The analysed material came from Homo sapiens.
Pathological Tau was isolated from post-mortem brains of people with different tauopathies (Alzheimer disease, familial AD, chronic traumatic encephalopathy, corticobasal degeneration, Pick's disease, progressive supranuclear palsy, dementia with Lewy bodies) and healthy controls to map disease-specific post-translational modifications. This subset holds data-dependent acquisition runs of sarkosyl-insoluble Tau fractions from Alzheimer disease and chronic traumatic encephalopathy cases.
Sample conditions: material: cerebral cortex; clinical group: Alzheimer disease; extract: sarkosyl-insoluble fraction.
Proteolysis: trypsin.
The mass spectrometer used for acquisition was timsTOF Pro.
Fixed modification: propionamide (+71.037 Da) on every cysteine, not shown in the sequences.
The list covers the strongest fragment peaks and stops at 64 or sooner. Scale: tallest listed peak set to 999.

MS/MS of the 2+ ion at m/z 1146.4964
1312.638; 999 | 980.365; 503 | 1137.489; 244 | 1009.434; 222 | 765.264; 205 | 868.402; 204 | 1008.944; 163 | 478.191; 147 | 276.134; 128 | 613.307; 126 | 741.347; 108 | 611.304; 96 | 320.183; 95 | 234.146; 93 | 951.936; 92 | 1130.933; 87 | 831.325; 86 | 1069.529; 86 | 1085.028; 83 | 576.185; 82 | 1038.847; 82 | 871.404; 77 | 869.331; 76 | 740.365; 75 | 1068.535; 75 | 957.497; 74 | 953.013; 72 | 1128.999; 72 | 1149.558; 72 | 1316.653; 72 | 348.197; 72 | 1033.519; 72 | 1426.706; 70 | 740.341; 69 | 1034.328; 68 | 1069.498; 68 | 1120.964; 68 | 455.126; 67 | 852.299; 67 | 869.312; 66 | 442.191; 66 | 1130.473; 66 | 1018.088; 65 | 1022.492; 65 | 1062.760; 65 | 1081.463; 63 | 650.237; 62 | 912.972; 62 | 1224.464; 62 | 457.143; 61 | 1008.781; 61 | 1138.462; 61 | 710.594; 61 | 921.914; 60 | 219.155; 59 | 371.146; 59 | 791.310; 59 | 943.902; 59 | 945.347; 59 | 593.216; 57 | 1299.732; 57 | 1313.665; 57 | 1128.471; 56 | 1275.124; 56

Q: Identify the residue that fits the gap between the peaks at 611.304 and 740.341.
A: That is a gap of 129.037, so it matches glutamate (E) (residue mass 129.043).

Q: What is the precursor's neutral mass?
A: The neutral mass is 2290.978 Da, from (m/z − 1.00728) × 2.

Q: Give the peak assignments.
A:
611.304	y5+
740.341	y6+
868.402	y7+
1068.535	y9+
1312.638	y11+
1008.944	y18++
276.134	b2+
478.191	b4+
593.216	b5+
650.237	b6+
765.264	b7+
852.299	b8+
980.365	b9+
1224.464	b11+
576.185	b5-NH3+
1137.489	precursor-H2O++
1069.529	y9+ iso1

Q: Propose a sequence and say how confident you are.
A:
1) FQDSDGDSQPFSLQETYEAK (0.99)

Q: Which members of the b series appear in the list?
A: b2, b4, b5, b6, b7, b8, b9 and b11.

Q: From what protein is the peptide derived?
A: Septin-8 (SEPTIN8, Q92599), residues 310 to 329.